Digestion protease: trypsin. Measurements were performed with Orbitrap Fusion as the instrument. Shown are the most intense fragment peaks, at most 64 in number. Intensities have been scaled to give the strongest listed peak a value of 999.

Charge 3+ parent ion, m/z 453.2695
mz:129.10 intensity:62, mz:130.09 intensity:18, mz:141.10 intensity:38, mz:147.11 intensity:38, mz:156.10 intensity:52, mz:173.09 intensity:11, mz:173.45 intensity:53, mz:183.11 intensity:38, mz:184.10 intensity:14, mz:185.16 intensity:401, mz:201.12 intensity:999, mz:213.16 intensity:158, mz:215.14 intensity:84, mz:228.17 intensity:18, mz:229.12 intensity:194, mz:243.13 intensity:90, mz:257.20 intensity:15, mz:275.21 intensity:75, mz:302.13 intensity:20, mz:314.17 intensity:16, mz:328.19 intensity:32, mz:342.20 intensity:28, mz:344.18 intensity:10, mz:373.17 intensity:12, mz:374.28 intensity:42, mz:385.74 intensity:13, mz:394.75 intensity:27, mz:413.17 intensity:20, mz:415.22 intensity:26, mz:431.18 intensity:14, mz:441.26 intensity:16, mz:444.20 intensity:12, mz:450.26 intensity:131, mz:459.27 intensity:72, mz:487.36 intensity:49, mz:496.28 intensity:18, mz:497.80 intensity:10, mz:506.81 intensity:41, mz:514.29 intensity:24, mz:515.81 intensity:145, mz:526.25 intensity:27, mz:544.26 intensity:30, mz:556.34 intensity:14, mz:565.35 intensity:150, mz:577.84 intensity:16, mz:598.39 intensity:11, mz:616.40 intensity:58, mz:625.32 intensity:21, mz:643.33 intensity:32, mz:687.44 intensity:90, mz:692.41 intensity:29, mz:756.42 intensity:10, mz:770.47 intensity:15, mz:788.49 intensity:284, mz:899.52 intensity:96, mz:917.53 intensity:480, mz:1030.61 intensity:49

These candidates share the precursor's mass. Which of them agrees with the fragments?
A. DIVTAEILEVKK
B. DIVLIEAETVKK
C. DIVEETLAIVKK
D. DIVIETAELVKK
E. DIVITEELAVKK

Candidate D, DIVIETAELVKK. Matches (b and y ions) = 9 for A, 10 for B, 9 for C, 15 for D and 11 for E.

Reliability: high
Assigned peaks:
  201.12 a2
  917.53 y8
  185.16 internal IV-CO
  788.49 y7
  229.12 b2
  213.16 internal IV
  565.35 y10++
  515.81 y9++
  450.26 y8-H2O++
  899.52 y8-H2O
  687.44 y6
  243.13 internal IE
  215.14 internal IE-CO
  275.21 y2
  459.27 y8++
  129.10 y1-H2O
  616.40 y5
  487.36 y4
  1030.61 y9
  374.28 y3
  506.81 y9-H2O++
  147.11 y1
  328.19 b3
  342.20 internal VIE
  394.75 y7++
  415.22 internal IETA
  302.13 internal ETA
  130.09 y1-NH3
  228.17 internal VK
  314.17 internal AEL
  257.20 y2-H2O
  770.47 y7-H2O
  556.34 y10-H2O++
  431.18 internal ETAE
  385.74 y7-H2O++
  173.09 internal TA
  598.39 y5-H2O
  344.18 internal IET